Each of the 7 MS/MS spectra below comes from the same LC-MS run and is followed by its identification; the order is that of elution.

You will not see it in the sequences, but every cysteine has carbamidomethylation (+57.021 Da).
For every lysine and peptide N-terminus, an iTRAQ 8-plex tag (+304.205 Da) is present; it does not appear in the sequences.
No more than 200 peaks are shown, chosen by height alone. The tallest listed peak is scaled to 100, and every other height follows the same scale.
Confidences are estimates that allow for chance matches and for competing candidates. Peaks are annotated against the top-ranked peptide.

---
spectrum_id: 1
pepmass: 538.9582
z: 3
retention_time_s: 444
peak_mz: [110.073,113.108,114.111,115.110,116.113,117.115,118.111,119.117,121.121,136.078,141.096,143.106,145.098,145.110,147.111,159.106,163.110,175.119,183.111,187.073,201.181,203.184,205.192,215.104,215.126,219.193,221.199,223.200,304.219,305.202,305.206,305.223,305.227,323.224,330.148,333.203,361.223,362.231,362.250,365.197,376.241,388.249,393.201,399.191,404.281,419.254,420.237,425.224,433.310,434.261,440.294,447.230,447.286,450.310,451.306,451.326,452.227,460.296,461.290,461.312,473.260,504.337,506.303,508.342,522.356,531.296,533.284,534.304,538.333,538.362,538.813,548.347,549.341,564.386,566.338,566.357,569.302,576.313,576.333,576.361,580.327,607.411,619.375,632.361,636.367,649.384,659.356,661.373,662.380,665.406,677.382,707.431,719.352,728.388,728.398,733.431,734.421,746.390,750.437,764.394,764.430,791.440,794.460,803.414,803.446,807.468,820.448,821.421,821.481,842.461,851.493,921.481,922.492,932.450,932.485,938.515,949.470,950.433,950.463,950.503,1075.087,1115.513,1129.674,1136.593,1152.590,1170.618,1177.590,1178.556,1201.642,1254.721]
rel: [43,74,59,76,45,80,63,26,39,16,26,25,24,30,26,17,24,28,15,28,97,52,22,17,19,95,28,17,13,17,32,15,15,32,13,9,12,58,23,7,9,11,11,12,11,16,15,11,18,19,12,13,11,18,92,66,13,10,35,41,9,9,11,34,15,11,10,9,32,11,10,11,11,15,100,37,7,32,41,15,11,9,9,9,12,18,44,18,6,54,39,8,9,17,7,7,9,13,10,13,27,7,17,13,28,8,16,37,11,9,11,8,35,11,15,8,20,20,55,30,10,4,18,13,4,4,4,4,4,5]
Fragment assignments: 566.338: y_2 | 117.115: tag reporter | 115.110: tag reporter | 113.108: tag reporter | 451.326: y_1 | 118.111: tag reporter | 114.111: tag reporter | 362.231: b_1 | 950.463: b_7 | 665.406: y_3 | 116.113: tag reporter | 659.356: b_4-18 | 576.333: b_3 | 121.121: tag reporter | 677.382: b_4 | 821.421: b_6 | 119.117: tag reporter | 433.310: a_2 | 649.384: a_4 | 794.460: y_4 | 746.390: b_5-18 | 764.394: b_5 | 803.414: b_6-18 | 1136.593: y_8-18 | 851.493: y_5 | 932.450: b_7-18 | 533.284: precursor-17(3+) | 938.515: y_6 | 921.481: y_6-17
Proposed sequence: GVDTSGEVDK (confident, 99%)
Modified residues: only the fixed ones
Elemental formula: C54[13C]14H115N17[15N]2O25
Mass error: -12.0 ppm
Intensity explained: 37%
Observed mass: 1613.853 Da

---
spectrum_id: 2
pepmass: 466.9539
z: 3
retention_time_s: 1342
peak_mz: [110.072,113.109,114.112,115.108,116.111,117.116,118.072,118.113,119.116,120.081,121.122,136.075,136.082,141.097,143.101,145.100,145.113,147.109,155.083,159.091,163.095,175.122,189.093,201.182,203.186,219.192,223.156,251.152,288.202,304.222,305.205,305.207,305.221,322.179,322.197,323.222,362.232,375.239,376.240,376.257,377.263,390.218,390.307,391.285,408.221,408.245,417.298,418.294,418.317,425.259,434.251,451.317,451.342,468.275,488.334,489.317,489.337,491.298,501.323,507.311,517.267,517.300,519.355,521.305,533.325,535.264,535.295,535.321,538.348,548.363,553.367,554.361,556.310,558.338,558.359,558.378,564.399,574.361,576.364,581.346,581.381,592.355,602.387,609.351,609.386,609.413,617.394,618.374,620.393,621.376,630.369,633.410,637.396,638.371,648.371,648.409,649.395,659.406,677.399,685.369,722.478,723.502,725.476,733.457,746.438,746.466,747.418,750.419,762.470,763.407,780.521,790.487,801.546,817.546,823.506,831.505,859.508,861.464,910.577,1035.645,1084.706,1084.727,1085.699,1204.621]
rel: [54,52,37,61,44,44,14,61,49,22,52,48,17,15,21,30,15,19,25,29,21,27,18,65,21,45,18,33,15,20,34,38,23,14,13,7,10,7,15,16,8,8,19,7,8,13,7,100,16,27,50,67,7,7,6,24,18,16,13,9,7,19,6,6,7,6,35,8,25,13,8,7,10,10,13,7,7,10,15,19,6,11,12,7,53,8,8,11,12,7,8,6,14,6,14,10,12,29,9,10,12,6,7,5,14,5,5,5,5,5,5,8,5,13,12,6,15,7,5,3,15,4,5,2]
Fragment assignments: 418.294: b_1 | 115.108: tag reporter | 118.113: tag reporter | 110.072: imm. H | 609.386: y_5 | 113.109: tag reporter | 121.122: tag reporter | 119.116: tag reporter | 116.111: tag reporter | 117.116: tag reporter | 114.112: tag reporter | 659.406: b_4-18 | 175.122: y_1 | 425.259: y_3 | 538.348: y_4 | 390.307: a_1 | 489.337: b_2 | 491.298: y_9(2+) | 288.202: y_2 | 576.364: b_3 | 548.363: a_3 | 558.359: b_3-18 | 722.478: y_6 | 823.506: y_7 | 592.355: y_5-17 | 790.487: b_5
Proposed sequence: LASTIAIHIR (confident, 99%)
Modified residues: only the fixed ones
Elemental formula: C56[13C]7H111N18[15N]O16
Mass error: -18.8 ppm
Intensity explained: 38%
Observed mass: 1397.840 Da

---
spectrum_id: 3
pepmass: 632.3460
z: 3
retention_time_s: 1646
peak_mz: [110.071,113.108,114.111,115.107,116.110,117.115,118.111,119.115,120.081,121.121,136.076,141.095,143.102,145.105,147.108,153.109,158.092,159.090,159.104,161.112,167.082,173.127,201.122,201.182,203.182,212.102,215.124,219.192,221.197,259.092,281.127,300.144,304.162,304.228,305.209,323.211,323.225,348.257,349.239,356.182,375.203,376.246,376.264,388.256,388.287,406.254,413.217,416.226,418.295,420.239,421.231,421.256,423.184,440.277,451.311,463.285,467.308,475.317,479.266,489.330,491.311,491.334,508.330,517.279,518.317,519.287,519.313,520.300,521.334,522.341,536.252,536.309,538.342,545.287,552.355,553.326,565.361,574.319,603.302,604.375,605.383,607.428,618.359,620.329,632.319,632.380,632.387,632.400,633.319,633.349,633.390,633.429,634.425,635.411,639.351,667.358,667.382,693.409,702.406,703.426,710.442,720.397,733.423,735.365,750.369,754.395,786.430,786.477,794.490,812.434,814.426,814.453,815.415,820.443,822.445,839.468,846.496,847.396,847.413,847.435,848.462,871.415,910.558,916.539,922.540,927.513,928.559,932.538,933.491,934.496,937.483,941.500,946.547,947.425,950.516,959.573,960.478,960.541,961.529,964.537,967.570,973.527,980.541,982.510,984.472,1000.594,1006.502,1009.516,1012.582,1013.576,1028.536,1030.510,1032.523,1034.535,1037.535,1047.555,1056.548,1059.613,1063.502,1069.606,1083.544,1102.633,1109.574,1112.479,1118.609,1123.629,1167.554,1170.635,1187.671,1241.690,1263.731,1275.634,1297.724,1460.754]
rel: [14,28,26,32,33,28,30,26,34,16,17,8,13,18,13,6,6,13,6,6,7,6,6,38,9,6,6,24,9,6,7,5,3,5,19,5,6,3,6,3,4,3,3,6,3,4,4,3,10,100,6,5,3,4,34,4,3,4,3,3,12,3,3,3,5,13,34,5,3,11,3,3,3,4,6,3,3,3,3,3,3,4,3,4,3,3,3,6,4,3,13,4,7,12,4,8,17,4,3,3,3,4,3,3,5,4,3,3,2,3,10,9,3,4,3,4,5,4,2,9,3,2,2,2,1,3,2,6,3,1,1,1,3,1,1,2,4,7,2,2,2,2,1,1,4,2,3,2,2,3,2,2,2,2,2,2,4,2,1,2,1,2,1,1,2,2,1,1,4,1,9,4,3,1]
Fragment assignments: 420.239: y_5(2+) | 451.311: y_1 | 116.110: tag reporter | 115.107: tag reporter | 118.111: tag reporter | 113.108: tag reporter | 117.115: tag reporter | 119.115: tag reporter | 114.111: tag reporter | 305.209: cleaved tag | 667.382: b_3 | 121.121: tag reporter | 635.411: y_3-18 | 814.453: b_4 | 552.355: y_2 | 406.254: b_1 | 693.409: y_4-17 | 1056.548: b_6 | 839.468: y_5 | 710.442: y_4 | 553.326: b_2 | 927.513: b_5 | 822.445: y_5-17 | 950.516: y_6-18
Proposed sequence: TFNFLEEGTTK (confident, 99%)
Modified residues: only the fixed ones
Elemental formula: C72[13C]14H135N19[15N]2O26
Mass error: -7.2 ppm
Intensity explained: 37%
Observed mass: 1894.016 Da

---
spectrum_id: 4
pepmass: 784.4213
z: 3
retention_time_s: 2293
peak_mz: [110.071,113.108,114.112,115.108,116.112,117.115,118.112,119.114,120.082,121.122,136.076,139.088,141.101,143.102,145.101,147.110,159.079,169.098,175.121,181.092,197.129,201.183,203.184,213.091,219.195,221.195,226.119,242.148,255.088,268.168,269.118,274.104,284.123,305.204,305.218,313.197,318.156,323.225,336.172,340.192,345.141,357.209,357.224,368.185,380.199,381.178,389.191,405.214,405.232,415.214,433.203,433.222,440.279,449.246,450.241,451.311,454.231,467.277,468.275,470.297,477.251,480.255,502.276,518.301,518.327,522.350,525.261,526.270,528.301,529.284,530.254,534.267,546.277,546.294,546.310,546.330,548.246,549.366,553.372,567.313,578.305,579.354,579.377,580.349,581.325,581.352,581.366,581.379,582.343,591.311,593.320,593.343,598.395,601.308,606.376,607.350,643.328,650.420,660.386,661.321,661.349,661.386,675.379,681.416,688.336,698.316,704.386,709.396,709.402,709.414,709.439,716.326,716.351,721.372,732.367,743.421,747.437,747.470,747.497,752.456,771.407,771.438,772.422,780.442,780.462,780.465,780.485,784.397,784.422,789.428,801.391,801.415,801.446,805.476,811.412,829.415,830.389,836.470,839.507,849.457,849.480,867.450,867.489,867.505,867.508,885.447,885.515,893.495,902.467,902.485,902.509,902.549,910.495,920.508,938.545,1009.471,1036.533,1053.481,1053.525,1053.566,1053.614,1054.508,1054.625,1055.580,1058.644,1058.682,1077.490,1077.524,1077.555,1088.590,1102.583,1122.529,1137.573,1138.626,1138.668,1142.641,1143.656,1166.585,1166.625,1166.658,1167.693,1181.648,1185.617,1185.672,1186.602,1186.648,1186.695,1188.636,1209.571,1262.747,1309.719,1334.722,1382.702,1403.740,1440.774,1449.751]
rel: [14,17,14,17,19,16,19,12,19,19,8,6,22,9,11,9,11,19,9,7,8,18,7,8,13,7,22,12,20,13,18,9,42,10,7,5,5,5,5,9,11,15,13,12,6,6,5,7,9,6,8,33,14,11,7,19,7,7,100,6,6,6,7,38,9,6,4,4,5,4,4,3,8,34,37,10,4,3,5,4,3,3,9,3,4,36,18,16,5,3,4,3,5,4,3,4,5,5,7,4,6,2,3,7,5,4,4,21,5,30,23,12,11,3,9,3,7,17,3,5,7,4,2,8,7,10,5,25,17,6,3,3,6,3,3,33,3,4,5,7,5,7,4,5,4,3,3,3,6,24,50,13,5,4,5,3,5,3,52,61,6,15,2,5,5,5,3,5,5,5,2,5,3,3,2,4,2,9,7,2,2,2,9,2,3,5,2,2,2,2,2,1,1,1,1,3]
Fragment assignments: 468.275: b_1 | 1053.566: b_7 | 902.509: y_8 | 284.123: internal PAD | 433.222: internal PPTH | 709.414: b_3 | 121.122: tag reporter | 118.112: tag reporter | 116.112: tag reporter | 581.366: b_2 | 115.108: tag reporter | 113.108: tag reporter | 784.422: precursor(3+) | 117.115: tag reporter | 357.209: y_3 | 110.071: imm. H | 440.279: a_1 | 114.112: tag reporter | 242.148: y_2-18 | 119.114: tag reporter | 345.141: internal ASAD | 1185.617: y_11 | 340.192: y_3-17 | 274.104: internal SAD | 136.076: imm. Y | 780.462: b_4 | 681.416: a_3 | 1166.625: b_8 | 381.178: internal PADP | 470.297: y_4 | 553.372: a_2 | 1088.590: y_10 | 1036.533: b_7-17 | 849.480: b_5-18 | 752.456: a_4 | 867.489: b_5 | 920.508: b_6-18 | 593.320: y_11(2+) | 607.350: y_5 | 1449.751: b_11 | 1334.722: b_10
Proposed sequence: YLQASADIPADPPTHLPQI (confident, 99%)
Modified residues: only the fixed ones
Elemental formula: C100[13C]7H167N26[15N]O32
Mass error: -2.3 ppm
Intensity explained: 35%
Observed mass: 2350.242 Da

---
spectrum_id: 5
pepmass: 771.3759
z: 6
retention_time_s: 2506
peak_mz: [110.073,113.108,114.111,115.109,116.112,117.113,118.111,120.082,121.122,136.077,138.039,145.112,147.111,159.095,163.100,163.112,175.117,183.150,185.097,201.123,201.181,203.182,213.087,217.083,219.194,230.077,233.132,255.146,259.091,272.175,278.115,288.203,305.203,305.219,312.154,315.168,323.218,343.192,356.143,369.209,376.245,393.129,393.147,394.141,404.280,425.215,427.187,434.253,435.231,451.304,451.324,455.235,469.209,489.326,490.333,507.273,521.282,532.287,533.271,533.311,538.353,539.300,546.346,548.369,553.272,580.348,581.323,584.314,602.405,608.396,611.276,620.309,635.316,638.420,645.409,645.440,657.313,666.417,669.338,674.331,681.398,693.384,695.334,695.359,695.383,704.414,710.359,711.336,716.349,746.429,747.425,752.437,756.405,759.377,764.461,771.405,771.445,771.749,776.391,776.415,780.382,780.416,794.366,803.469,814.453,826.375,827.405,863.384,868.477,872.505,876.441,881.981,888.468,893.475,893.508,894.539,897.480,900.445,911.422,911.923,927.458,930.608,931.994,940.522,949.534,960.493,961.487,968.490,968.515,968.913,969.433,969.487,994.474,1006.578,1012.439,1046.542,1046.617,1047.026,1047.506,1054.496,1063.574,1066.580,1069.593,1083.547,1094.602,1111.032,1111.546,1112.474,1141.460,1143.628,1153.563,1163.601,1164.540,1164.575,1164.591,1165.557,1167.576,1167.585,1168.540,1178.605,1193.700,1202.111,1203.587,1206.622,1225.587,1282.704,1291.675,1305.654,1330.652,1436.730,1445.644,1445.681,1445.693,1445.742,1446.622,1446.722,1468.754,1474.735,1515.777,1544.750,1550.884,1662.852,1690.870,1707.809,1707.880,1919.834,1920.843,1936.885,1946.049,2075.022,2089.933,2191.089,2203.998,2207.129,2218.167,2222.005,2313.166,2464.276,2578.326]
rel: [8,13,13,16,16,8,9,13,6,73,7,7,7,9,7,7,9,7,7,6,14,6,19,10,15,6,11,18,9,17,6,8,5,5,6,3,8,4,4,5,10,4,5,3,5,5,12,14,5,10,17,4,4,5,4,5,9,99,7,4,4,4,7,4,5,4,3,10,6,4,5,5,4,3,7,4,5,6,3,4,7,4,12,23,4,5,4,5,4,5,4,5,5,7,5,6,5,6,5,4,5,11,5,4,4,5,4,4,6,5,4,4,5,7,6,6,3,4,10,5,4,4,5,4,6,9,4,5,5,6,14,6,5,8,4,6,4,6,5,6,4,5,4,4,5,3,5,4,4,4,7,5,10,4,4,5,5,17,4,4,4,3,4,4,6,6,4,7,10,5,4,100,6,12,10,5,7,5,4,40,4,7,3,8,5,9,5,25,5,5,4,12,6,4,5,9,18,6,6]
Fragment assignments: 1445.681: b_9 | 532.287: y_4 | 136.077: imm. Y | 1544.750: b_10 | 1936.885: b_13 | 695.359: y_5 | 213.087: internal PD | 255.146: y_2-17 | 272.175: y_2 | 1167.585: b_7 | 115.109: tag reporter | 116.112: tag reporter | 434.253: b_1 | 113.108: tag reporter | 114.111: tag reporter | 2191.089: y_20 | 911.422: y_7 | 217.083: internal SE | 1330.652: b_8 | 1919.834: b_13-17 | 118.111: tag reporter | 175.117: y_1 | 1707.809: b_11 | 117.113: tag reporter | 759.377: b_4-17 | 1662.852: y_15 | 1153.563: y_21(2+) | 312.154: internal PDV | 201.123: internal SL | 1046.542: y_19(2+) | 121.122: tag reporter | 278.115: internal YN | 1225.587: y_11 | 2203.998: b_16-17 | 230.077: internal ND | 2075.022: y_19-17 | 888.468: y_16(2+) | 435.231: y_3 | 620.309: b_3 | 931.994: y_17(2+) | 1920.843: b_13-17 13C | 657.313: b_8-17(2+) | 776.415: b_4 | 2089.933: b_15-17 | 1112.474: y_10 | 1111.032: b_16(2+) | 1202.111: y_22(2+)
Proposed sequence: EADRIYDYDVYNDLGNPDVDNSLARPILGGSSEYPYPR (confident, 99%)
Modified residues: only the fixed ones
Elemental formula: C197[13C]7H304N53[15N]O69
Mass error: -0.6 ppm
Intensity explained: 44%
Observed mass: 4622.212 Da

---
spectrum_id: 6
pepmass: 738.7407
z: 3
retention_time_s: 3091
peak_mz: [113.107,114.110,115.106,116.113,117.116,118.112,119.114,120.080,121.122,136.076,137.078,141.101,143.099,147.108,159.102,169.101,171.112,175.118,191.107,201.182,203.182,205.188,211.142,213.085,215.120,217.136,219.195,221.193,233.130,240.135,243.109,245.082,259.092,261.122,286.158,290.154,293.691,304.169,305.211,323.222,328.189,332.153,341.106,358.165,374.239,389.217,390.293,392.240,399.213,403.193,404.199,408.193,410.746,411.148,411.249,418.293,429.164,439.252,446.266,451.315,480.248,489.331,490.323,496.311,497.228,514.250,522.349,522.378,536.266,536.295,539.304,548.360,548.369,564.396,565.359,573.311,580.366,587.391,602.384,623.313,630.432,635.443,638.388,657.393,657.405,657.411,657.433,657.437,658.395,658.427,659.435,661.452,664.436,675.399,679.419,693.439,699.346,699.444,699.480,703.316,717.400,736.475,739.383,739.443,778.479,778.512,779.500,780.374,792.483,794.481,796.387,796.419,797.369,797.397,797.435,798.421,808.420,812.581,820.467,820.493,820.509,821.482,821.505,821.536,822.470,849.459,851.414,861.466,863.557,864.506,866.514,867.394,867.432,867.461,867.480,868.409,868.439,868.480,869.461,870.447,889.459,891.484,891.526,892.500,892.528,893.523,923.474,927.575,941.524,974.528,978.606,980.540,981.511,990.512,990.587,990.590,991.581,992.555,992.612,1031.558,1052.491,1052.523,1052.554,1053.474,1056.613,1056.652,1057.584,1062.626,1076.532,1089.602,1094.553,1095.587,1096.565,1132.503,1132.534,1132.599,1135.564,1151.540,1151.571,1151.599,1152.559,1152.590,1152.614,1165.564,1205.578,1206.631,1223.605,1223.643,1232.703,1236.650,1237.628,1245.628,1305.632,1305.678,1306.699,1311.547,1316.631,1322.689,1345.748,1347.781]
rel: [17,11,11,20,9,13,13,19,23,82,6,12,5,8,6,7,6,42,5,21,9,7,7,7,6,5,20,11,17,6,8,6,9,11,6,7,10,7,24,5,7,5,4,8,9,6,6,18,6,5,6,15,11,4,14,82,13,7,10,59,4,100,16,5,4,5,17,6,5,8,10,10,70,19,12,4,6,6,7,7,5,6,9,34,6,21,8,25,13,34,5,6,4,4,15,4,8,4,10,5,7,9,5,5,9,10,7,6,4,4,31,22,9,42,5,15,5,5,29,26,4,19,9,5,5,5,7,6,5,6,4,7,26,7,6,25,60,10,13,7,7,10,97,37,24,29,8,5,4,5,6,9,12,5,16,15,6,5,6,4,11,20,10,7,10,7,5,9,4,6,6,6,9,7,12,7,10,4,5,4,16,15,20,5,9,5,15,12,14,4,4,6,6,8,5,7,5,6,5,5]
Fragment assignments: 418.293: b_1 | 451.315: y_1 | 305.211: cleaved tag | 121.122: tag reporter | 116.113: tag reporter | 1052.523: b_6 | 564.396: y_2 | 113.107: tag reporter | 679.419: y_3 | 119.114: tag reporter | 118.112: tag reporter | 565.359: b_2 | 114.110: tag reporter | 115.106: tag reporter | 778.479: y_4 | 117.116: tag reporter | 923.474: b_5 | 1305.678: b_9-18 | 978.606: y_6 | 390.293: a_1 | 1236.650: b_8 | 675.399: b_3-18
Proposed sequence: IFQDDELASIVDLK (probable, 90%)
Modified residues: only the fixed ones
Elemental formula: C86[13C]14H164N22[15N]2O31
Mass error: -18.1 ppm
Intensity explained: 16%
Observed mass: 2213.200 Da
Probably co-isolated: LAPAYAVAGNIAPYFVDR (3+), giving 175.118: y_1 | 489.331: b_2 | 796.387: y_6 | 867.432: y_7 | 990.587: b_7 | 1094.553: y_9 | 1151.571: y_10

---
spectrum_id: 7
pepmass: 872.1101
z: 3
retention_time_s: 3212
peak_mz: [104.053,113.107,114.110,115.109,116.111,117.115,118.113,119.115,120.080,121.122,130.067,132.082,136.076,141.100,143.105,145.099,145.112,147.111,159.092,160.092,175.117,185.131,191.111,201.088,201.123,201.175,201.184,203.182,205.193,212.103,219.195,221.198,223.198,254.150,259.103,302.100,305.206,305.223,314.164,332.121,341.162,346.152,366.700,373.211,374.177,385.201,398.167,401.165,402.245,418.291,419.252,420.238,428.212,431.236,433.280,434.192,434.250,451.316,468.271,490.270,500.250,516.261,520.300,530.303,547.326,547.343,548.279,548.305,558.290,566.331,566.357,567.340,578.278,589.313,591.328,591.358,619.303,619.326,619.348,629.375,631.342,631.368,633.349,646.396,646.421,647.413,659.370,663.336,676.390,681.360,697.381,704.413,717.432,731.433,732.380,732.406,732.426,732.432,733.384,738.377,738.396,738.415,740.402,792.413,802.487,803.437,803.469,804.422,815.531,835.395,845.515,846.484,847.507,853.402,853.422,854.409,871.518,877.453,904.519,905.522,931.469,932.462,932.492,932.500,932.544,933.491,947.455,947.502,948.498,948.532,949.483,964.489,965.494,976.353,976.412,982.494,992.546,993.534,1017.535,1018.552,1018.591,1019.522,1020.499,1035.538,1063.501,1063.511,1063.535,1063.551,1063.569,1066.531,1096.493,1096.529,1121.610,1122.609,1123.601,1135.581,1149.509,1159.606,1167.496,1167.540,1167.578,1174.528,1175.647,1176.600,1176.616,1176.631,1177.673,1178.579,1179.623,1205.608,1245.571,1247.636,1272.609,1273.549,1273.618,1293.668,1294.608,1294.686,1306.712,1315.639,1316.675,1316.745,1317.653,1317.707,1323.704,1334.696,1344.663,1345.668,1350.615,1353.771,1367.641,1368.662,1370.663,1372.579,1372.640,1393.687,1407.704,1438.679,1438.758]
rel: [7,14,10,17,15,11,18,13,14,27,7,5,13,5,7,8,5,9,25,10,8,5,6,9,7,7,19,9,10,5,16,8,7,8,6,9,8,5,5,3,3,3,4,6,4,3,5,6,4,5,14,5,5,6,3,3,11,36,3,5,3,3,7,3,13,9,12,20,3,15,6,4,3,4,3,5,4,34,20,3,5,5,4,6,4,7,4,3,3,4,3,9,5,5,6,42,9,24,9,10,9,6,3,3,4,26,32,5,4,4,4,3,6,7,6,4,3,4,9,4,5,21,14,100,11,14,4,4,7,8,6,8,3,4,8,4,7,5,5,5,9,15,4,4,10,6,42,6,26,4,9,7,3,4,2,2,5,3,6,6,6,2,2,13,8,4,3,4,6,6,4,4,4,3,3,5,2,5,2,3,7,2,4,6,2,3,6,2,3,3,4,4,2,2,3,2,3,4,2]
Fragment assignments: 932.500: b_6 | 1063.535: b_7 | 451.316: y_1 | 619.326: b_3 | 803.469: b_5 | 121.122: tag reporter | 548.305: b_2 | 118.113: tag reporter | 115.109: tag reporter | 116.111: tag reporter | 419.252: b_1 | 113.107: tag reporter | 119.115: tag reporter | 117.115: tag reporter | 114.110: tag reporter | 738.396: y_4 | 1096.493: y_7 | 732.426: b_4 | 302.100: internal EDG | 1176.616: b_8 | 1316.675: b_10-18 | 520.300: a_2 | 104.053: imm. M | 853.422: y_5 | 1167.540: y_8 | 428.212: internal LANE | 1149.509: y_8-18 | 681.360: y_3 | 1035.538: a_7 | 1317.653: b_10-17 | 1247.636: b_9 | 835.395: y_5-18 | 1367.641: y_10 | 1438.679: y_11 | 591.328: a_3 | 1334.696: b_10 | 1159.606: b_8-17 | 1350.615: y_10-17
Proposed sequence: NEAIAEMIASLANEDGDDK (confident, 99%)
Modified residues: only the fixed ones
Elemental formula: C95[13C]14H180N28[15N]2O41S
Mass error: +1.2 ppm
Intensity explained: 33%
Observed mass: 2613.308 Da

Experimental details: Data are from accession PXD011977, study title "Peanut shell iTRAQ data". organism=Arachis hypogaea. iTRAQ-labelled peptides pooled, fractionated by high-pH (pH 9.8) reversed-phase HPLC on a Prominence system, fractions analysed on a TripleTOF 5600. Cleavage enzyme: trypsin. The mass spectrometer was TripleTOF 5600.